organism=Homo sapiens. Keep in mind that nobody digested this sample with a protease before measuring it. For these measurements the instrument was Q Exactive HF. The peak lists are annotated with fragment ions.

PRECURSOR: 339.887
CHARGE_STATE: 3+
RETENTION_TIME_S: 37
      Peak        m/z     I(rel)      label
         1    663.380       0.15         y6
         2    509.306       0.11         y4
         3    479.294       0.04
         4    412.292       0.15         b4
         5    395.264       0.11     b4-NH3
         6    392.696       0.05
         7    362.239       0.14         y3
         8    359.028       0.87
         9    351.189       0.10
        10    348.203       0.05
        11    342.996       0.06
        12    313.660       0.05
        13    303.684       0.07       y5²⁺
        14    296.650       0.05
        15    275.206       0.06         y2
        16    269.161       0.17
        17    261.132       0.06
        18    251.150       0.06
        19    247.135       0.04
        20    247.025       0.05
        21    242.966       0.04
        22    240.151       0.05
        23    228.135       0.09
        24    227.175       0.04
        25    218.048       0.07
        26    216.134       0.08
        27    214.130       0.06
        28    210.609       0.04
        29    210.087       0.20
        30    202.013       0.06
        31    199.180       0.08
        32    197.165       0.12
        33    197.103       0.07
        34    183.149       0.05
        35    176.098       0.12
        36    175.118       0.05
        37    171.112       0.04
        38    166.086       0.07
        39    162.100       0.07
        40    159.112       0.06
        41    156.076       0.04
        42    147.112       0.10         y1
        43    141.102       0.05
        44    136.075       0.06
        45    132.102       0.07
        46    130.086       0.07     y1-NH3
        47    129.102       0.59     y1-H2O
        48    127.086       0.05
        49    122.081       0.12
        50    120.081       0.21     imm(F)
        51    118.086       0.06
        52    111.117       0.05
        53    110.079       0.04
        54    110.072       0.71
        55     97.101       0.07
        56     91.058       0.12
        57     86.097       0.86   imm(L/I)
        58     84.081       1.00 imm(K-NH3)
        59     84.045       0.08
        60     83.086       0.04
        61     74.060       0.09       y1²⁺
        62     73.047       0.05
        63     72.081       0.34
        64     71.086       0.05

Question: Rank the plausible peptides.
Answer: KIIGPFSKK
Confidence: 99%

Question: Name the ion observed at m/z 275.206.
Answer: At m/z 275.206: y2, corresponding to the last 2 residues (KK), charge 1+.

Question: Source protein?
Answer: Cytosolic carboxypeptidase 1 (AGTPBP1, Q9UPW5), residues 207 to 215.

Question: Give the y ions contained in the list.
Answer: y1, y2, y3, y4, y5 and y6.